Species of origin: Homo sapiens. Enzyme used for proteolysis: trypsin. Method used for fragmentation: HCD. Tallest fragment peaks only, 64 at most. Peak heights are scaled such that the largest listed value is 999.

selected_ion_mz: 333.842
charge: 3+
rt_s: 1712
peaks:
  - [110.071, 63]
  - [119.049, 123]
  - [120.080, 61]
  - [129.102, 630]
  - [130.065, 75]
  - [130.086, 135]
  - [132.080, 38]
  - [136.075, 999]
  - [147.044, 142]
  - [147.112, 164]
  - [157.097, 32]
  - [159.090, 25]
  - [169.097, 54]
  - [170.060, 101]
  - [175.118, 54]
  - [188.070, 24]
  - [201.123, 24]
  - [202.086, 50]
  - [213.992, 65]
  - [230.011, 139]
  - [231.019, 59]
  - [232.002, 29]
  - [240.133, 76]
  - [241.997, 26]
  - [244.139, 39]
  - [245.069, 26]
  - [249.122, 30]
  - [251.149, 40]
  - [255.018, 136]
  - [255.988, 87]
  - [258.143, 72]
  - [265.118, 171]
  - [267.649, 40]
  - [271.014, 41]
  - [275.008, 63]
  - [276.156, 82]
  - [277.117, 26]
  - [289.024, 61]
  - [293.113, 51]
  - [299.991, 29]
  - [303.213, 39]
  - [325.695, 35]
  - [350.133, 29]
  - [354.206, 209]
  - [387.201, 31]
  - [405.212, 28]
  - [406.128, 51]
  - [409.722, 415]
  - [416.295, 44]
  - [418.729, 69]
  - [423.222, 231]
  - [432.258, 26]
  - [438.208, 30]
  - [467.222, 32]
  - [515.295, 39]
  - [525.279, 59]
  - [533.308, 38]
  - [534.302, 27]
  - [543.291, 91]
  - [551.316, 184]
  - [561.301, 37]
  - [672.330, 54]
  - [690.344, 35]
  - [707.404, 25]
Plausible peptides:
1. YEGVKFEK | 99%
PTMs: none
Elemental formula: C47H70N10O14
Calculated monoisotopic mass: 998.5073 Da
Explained intensity: 63%
Bonds covered: 7 of 7
Protein: Uracil phosphoribosyltransferase homolog (UPRT, Q96BW1)
Location: 170-177
Organism: Homo sapiens
Measured neutral mass: 998.504 Da
Order not fixed by the main ion series: none
Peak identities: F immonium 120.080, y1-H2O 129.102, y1-NH3 130.086, Y immonium 136.075, y1 147.112, internal GV 157.097, internal FE-CO 249.122, y2-H2O 258.143, a2 265.118, y4-NH3^2 267.649, y2 276.156, internal FE 277.117, b2 293.113, y5^2 325.695, b3 350.133, y6^2 354.206, y3-H2O 405.212, y7-H2O^2 409.722, y7^2 418.729, y3 423.222, internal GVKF 432.258, y4-H2O 533.308, y4 551.316, y6 707.404